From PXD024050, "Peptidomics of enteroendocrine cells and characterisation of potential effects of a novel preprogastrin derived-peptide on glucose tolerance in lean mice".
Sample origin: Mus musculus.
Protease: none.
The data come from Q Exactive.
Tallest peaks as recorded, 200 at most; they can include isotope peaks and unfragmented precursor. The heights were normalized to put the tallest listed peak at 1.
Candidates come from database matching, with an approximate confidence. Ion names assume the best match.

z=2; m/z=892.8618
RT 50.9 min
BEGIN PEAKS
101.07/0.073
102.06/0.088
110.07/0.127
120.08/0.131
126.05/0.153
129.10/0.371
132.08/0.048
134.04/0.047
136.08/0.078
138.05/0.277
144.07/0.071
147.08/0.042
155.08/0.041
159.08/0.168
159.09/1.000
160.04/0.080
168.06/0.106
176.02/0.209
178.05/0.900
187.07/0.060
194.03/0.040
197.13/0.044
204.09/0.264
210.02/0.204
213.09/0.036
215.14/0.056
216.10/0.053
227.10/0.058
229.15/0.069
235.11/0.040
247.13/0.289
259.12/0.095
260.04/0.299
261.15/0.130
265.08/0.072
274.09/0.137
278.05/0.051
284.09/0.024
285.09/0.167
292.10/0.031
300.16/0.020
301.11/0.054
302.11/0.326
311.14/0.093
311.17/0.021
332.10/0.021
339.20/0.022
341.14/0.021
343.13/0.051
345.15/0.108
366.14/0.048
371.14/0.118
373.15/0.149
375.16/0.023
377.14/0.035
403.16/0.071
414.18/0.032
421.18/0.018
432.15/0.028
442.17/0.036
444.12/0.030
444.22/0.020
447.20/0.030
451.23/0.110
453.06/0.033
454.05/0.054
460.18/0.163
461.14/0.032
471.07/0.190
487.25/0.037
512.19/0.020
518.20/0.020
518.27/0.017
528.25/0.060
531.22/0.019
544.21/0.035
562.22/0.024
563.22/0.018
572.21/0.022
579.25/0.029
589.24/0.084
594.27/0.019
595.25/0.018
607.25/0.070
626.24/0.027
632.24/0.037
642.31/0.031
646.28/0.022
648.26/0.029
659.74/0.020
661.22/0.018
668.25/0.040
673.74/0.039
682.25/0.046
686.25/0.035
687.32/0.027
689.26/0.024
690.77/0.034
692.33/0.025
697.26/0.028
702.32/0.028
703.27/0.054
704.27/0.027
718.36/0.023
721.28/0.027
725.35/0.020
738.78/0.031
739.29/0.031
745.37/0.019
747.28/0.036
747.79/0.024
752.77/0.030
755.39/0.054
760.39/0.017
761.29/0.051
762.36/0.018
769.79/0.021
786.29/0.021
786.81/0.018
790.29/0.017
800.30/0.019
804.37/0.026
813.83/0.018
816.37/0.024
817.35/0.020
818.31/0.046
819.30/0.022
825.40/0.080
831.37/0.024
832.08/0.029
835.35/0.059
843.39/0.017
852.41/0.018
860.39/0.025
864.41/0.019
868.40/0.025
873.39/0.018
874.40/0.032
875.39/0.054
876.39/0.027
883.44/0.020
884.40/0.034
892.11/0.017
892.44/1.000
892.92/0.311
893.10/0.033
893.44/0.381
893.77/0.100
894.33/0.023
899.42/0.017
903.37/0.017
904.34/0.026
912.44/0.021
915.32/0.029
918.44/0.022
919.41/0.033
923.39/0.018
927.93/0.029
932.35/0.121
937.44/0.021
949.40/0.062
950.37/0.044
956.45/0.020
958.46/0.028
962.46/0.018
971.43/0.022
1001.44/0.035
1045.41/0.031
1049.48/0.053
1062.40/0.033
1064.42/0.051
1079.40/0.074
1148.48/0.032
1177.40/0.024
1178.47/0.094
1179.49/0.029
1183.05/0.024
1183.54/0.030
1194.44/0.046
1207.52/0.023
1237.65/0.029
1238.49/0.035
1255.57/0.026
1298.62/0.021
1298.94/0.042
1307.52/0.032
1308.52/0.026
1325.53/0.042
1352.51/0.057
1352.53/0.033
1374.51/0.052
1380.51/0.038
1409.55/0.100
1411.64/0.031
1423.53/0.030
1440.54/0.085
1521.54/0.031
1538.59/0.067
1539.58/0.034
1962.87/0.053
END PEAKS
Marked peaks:
102.06,immonium E
120.08,immonium F
134.04,y1
159.08,b2
159.09,immonium W
247.13,y2
301.11,int(NGE)
345.15,b3
373.15,int(AWD)
377.14,int(DFN)
442.17,b4-18
460.18,b4
461.14,int(C(cam)NGE)
531.22,b9-17(2+)
563.22,int(WDFN)
579.25,a5
589.24,b5-18
607.25,b5
668.25,b11-17(2+)
689.26,y6-18
703.27,b6-18
704.27,b6-17
721.28,b6
761.29,b13-17(2+)
769.79,b13(2+)
813.83,y13(2+)
817.35,y7-18
818.31,b7-18
819.30,b7-17
835.35,y7
932.35,b8-18
949.40,y8
950.37,b8
1064.42,y9
1178.47,y10
1238.49,b10
1307.52,y11-18
1308.52,y11-18 M+1
1325.53,y11
1352.53,b11
1409.55,b12
1423.53,y12-17
1521.54,b13-17
1538.59,b13
Likeliest peptide: SAWDFNDNKC(cam)NGEID [0.99]
Modifications: carbamidomethylation on C10
Theoretical neutral mass: 1783.7108 Da
Bond coverage: 12 of 14
Measured neutral mass: 1783.709 Da